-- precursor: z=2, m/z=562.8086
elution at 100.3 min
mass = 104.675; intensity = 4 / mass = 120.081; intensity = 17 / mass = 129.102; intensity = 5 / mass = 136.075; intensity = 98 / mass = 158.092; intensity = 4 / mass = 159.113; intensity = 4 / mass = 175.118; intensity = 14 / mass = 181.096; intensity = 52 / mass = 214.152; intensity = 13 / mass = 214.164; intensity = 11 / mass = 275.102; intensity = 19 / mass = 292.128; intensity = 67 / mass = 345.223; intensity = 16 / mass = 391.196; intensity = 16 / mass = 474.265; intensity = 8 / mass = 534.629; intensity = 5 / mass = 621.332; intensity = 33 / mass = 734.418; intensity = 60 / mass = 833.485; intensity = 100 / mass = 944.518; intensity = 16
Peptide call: YQVLFEGIR
Assignment confidence: near certain
Monoisotopic mass: 1123.6026 Da | Error: +0.0 ppm | Bond coverage: 6 of 8 | From protein: MAM and LDL-receptor class A domain-containing protein 1 (MALRD1, A0A2B4S394) | Location: 3544-3552 | Taxon: Stylophora pistillata | Neutral mass: 1123.603 Da | Residues whose order the peaks leave open: Y1-Q2, G7-I8
Assigned peaks:
mass = 104.675; intensity = 4; ion = ? / mass = 120.081; intensity = 17; ion = imm F / mass = 129.102; intensity = 5; ion = ? / mass = 136.075; intensity = 98; ion = imm Y / mass = 158.092; intensity = 4; ion = y_1-NH3 / mass = 159.113; intensity = 4; ion = ? / mass = 175.118; intensity = 14; ion = y_1 / mass = 181.096; intensity = 52; ion = ? / mass = 214.152; intensity = 13; ion = ? / mass = 214.164; intensity = 11; ion = ? / mass = 275.102; intensity = 19; ion = b_2-NH3 / mass = 292.128; intensity = 67; ion = b_2 / mass = 345.223; intensity = 16; ion = y_3 / mass = 391.196; intensity = 16; ion = b_3 / mass = 474.265; intensity = 8; ion = y_4 / mass = 534.629; intensity = 5; ion = ? / mass = 621.332; intensity = 33; ion = y_5 / mass = 734.418; intensity = 60; ion = y_6 / mass = 833.485; intensity = 100; ion = y_7 / mass = 944.518; intensity = 16; ion = y_8-NH3

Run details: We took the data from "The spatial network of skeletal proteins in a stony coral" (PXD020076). Derived from Stylophora pistillata. Recorded for this sample: material: skeleton (cleaned skeletal powder); treatment: BS3 cross-linking; extract: EDTA-soluble skeletal organic matrix. Enzyme: trypsin. Spectra were acquired on Q Exactive HF.